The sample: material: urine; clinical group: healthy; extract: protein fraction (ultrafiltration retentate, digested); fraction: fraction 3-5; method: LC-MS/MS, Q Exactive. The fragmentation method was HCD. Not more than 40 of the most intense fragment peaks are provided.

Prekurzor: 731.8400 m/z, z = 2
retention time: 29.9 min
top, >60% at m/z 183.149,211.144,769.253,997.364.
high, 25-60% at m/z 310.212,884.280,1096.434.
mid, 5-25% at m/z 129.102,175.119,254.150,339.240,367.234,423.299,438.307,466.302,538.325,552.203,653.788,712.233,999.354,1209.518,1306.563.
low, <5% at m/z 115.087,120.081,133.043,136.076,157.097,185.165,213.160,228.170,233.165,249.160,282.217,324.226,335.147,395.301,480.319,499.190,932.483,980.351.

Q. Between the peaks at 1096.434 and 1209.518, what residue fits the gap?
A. Spacing 113.084 -> leucine or isoleucine (L/I), residue mass 113.084.

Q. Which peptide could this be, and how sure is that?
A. GVPLVLDGC[+57.0215]GC[+57.0215]C[+57.0215]R, probability 90%

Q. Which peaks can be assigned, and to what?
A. 211.144 int. PL | 997.364 y8 | 183.149 int. PL-CO | 769.253 y6 | 884.280 y7 | 1096.434 y9 | 310.212 int. VPL | 653.788 y11++ | 129.102 a2 | 367.234 b4 | 254.150 b3 | 1209.518 y10 | 175.119 y1 | 538.325 int. PLVLD | 552.203 y4 | 1306.563 y11 | 466.302 b5 | 438.307 a5 | 712.233 y5 | 339.240 a4 | 423.299 int. PLVL | 335.147 y2 | 185.165 int. LV-CO | 213.160 int. LV | 157.097 b2 | 133.043 imm. C(cam) | 499.190 y8++

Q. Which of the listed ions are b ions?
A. b2, b3, b4 and b5.

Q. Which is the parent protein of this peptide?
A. CCN family member 5 (CCN5, O76076), residues 42 to 54.

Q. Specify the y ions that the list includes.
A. y1, y2, y4, y5, y6, y7, y8, y9, y10 and y11.